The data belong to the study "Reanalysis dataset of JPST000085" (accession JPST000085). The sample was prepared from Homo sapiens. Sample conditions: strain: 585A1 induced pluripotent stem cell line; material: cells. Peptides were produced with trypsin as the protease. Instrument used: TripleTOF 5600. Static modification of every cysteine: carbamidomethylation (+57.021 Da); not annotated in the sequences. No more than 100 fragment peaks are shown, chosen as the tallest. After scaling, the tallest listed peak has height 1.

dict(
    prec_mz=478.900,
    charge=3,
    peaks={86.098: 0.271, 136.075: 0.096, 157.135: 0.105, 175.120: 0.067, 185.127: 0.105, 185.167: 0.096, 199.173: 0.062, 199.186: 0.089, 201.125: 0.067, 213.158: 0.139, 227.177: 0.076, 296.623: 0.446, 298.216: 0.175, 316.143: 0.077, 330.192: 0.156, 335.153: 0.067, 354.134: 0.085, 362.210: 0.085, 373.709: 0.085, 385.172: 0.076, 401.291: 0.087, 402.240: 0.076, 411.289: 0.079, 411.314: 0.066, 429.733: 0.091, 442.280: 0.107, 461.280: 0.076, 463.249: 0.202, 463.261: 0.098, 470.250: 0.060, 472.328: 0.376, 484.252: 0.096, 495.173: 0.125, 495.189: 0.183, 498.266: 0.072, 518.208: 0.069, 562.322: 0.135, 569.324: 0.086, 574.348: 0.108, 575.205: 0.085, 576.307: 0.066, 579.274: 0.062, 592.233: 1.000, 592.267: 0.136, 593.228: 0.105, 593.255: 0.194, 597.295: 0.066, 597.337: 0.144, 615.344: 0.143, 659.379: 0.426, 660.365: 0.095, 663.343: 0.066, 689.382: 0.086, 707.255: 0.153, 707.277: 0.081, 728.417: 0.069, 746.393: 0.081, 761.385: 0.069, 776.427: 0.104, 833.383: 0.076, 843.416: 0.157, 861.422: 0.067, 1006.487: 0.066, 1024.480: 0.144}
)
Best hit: VLISDSLDPCCR
Conf.: 99%
Formula: C58H99N17O21S2 | Theoretical neutral mass: 1433.6643 Da | Matched intensity: 33% | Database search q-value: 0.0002 | Protein match: D-3-phosphoglycerate dehydrogenase (PHGDH, O43175) | Residues: 9-20 | Protein's organism: Homo sapiens | Observed mass: 1433.678 Da | Order not fixed by the main ion series: V1-L2, I3-S6
Matched peaks:
175.12: y1
335.15: y2
495.17: y3
592.23: y4
296.62: y4(2+)
707.26: y5
354.13: y5(2+)
213.16: b2
615.34: b6
728.42: b7
575.21: y4-17
185.17: a2
86.10: L/I immonium